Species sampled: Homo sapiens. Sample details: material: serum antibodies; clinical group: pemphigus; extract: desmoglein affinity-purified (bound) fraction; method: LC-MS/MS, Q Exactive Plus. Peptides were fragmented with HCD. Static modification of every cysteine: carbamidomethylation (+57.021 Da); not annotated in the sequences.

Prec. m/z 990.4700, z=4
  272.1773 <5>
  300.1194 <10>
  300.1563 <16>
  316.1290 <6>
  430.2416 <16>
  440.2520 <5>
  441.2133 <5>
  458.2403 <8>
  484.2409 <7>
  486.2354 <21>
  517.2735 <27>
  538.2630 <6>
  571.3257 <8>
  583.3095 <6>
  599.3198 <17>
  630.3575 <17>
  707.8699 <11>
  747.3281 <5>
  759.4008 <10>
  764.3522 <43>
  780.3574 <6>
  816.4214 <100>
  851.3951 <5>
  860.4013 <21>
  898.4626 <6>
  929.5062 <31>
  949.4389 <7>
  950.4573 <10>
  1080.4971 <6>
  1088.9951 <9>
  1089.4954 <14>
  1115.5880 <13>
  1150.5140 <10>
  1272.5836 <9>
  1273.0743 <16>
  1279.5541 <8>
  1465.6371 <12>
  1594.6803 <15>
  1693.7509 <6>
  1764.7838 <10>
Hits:
1. (+43.01)-TKNQVSLTCLVKGFYPSDIAVEWESNGQPENNYK (confidence 0.90)
Modified residues: carbamylation on the N-terminus; Theoretical neutral mass: 3957.8843 Da; Cleavages seen: 10 of 33
Assignments:
- 300.1194: internal-PSD
- 300.1563: internal-DIA
- 484.2409: internal-PSDIA
- 486.2354: internal-AVEW
- 538.2630: y4
- 583.3095: internal-PSDIAV
- 747.3281: y6-NH3
- 764.3522: y6
- 898.4626: b8-NH3
- 949.4389: y8
- 1088.9951: y19^2+
- 1089.4954: y19^2+ M+1
- 1150.5140: y10
- 1279.5541: y11
- 1465.6371: y12
- 1594.6803: y13
- 1693.7509: y14
- 1764.7838: y15